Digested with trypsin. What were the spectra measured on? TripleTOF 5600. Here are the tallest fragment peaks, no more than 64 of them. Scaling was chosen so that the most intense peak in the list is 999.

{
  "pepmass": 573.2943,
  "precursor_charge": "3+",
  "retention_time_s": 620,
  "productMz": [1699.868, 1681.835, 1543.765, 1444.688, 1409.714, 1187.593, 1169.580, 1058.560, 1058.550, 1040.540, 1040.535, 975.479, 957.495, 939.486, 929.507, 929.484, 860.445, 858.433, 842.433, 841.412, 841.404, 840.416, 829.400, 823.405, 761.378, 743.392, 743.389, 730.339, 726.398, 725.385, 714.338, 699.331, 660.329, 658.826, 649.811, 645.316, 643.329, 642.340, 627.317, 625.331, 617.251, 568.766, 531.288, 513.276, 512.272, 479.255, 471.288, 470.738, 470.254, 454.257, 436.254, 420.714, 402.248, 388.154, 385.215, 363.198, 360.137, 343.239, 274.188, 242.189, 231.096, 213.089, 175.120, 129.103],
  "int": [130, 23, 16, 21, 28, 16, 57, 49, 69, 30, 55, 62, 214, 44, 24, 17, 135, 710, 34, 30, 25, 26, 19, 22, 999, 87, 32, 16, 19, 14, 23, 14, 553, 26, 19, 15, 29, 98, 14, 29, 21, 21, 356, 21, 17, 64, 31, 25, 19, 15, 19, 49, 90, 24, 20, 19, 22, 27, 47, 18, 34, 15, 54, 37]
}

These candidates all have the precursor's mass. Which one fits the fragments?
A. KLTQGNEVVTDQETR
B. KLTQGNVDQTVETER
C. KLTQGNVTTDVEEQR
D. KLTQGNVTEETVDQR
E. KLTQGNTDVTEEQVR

E
b and y ions with a match: 5 for A, 5 for B, 7 for C, 5 for D and 20 for E.

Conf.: confident, 99%
Peaks accounted for: 175.120 y_1; 274.188 y_2; 402.248 y_3; 531.288 y_4; 660.329 y_5; 761.378 y_6; 860.445 y_7; 975.479 y_8; 242.189 b_2; 343.239 b_3; 471.288 b_4; 743.392 b_7; 858.433 b_8; 957.495 b_9; 479.255 b_9^2; 1058.550 b_10; 1187.593 b_11; 658.826 b_12^2; 1444.688 b_13; 1543.765 b_14; 385.215 y_3-NH3; 513.276 y_4-H2O; 842.433 y_7-H2O; 730.339 y_13-NH3^2; 625.331 b_6-NH3; 725.385 b_7-H2O; 363.198 b_7-H2O^2; 840.416 b_8-H2O; 841.404 b_8-NH3; 420.714 b_8-H2O^2; 939.486 b_9-H2O; 470.254 b_9-H2O^2; 470.738 b_9-NH3^2; 1040.535 b_10-H2O; 1169.580 b_11-H2O; 649.811 b_12-H2O^2; 714.338 b_13-NH3^2; 929.507 a_9; 213.089 internal TE-H2O; 231.096 internal TE